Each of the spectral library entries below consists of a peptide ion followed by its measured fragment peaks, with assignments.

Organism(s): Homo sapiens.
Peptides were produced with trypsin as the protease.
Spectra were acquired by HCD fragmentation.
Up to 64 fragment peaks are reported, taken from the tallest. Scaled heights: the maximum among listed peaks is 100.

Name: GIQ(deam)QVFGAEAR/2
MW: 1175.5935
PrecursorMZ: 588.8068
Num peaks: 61
110.072 1
115.983 1
120.081 6 imm F
129.067 10 internal GA
136.076 2
143.108 2
143.119 43 a2
147.077 2
158.094 2 y1-NH3
171.114 18 b2
175.119 11 y1
183.114 2
186.694 1
197.166 2
200.139 1
210.126 1
212.103 2
219.839 1
225.161 2
229.131 2 y2-NH3
240.099 28
241.082 2
246.157 39 y2
258.109 14 internal Q(deam)Q
260.118 1
261.112 2
294.922 1
300.157 6 b3
311.174 6
312.158 2
339.168 12
340.165 3
350.983 5
353.220 11
357.180 2 internal Q(deam)QV
358.178 2 y3-NH3
365.347 1
375.202 9 y3
379.164 2
396.190 2
407.169 1
415.196 1
428.215 2 b4
446.239 3 y4
447.232 2
482.265 2
486.238 4 y5-NH3
499.294 2 a5
503.261 45 y5
526.859 2
527.286 2 b5
577.196 2
634.306 2
650.329 100 y6
702.095 2
749.398 38 y7
859.445 3 y8-H2O
860.434 3 y8-NH3
877.456 13 y8
988.488 7 y9-H2O
1006.496 8 y9
Confidence: almost certain